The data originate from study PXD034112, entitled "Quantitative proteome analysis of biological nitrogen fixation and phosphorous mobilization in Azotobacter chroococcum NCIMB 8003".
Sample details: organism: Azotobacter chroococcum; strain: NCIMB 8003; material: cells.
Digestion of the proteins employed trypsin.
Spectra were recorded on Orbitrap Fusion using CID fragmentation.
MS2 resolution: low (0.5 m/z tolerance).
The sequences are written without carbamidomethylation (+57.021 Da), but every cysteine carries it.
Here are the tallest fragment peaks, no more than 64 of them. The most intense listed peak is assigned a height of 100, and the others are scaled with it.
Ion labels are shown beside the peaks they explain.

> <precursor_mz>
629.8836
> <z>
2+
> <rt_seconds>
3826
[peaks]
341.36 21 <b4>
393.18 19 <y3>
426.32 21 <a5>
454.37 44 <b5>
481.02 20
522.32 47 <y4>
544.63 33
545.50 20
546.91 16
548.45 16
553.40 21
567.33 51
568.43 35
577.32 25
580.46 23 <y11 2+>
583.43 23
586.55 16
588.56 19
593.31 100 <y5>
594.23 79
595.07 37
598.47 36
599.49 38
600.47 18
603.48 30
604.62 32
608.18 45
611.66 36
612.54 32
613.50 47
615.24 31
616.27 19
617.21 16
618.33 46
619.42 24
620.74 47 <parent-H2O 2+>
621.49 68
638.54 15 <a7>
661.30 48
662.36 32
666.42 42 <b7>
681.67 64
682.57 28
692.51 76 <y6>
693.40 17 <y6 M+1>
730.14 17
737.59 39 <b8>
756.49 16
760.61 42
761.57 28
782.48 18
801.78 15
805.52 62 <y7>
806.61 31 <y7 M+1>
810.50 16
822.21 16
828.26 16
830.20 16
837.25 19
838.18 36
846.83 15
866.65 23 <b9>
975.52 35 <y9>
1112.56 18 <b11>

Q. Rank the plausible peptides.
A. VALGLIVAEM[Oxidation]VK
ID confidence: 99%
Also possible: nothing close

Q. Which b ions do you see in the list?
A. b4, b5, b7, b8, b9 and b11.

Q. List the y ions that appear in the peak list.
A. y3, y4, y5, y6, y7, y9 and y11.

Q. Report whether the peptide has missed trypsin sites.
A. There are none.